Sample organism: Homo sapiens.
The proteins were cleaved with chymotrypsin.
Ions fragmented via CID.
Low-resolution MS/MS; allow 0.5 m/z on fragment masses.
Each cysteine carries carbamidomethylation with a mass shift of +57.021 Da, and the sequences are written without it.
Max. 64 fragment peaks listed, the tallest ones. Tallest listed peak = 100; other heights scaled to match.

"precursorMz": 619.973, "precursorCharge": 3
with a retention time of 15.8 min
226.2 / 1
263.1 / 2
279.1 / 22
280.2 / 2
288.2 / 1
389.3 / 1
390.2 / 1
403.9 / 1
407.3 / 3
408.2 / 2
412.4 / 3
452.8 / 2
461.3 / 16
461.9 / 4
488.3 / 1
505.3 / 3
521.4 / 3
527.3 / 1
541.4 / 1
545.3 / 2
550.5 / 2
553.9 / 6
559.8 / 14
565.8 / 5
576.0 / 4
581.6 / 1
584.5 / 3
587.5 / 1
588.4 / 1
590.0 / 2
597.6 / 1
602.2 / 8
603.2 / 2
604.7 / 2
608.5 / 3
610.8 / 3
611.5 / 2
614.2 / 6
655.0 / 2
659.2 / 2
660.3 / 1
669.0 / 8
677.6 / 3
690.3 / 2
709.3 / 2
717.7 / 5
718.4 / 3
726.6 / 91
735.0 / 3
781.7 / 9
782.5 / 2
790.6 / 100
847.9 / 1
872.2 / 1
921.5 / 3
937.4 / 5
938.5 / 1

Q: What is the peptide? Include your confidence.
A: VHRKREDCSPADKPY
Estimated confidence: secure

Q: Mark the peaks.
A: 279.1 (y2) | 407.3 (y3) | 461.3 (b7++) | 505.3 (y4-NH3) | 521.4 (b4) | 559.8 (b14+++) | 669.0 (b11++) | 677.6 (b5) | 726.6 (b12++) | 781.7 (b13-H2O++) | 790.6 (b13++) | 921.5 (b7) | 937.4 (y8) | 938.5 (y8 isotope)

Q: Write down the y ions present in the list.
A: y2, y3 and y8.